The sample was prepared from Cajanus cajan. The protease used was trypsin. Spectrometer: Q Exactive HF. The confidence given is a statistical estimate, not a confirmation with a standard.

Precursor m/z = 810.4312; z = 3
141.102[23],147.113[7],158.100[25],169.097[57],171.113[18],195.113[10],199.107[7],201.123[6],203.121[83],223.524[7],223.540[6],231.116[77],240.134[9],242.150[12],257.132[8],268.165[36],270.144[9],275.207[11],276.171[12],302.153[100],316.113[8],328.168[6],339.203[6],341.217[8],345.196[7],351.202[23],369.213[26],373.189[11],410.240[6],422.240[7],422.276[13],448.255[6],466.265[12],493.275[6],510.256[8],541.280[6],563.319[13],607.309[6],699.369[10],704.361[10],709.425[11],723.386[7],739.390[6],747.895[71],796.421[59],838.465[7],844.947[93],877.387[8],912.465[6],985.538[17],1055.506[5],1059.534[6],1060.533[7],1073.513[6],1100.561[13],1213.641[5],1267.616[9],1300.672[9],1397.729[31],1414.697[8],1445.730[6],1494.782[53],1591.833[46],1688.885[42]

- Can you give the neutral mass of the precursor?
  2428.272 Da, from (m/z − 1.00728) × 3.

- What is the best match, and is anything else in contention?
    MVAAPAVTPPPPSLDFETSVFKK (0.99)

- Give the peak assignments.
  141.102 [int. AP-CO] | 147.113 [y1] | 169.097 [int. AP] | 171.113 [int. VA] | 195.113 [int. PP] | 199.107 [int. TP] | 201.123 [int. VT] | 203.121 [a2] | 231.116 [b2] | 240.134 [int. AAP] | 242.150 [int. VAA] | 268.165 [int. PAV] | 275.207 [y2] | 276.171 [int. FK] | 302.153 [b3] | 339.203 [int. VAAP] | 345.196 [a4] | 369.213 [int. PAVT] | 373.189 [b4] | 422.276 [y3] | 466.265 [int. PAVTP] | 493.275 [y8++] | 510.256 [int. PPSLD] | 541.280 [b6] | 563.319 [int. PAVTPP] | 607.309 [int. PPPSLD] | 699.369 [y12++] | 709.425 [y6] | 723.386 [b8-H2O] | 747.895 [y13++] | 796.421 [y14++] | 844.947 [y15++] | 985.538 [y8] | 1100.561 [y9] | 1213.641 [y10] | 1300.672 [y11] | 1397.729 [y12] | 1494.782 [y13] | 1688.885 [y15]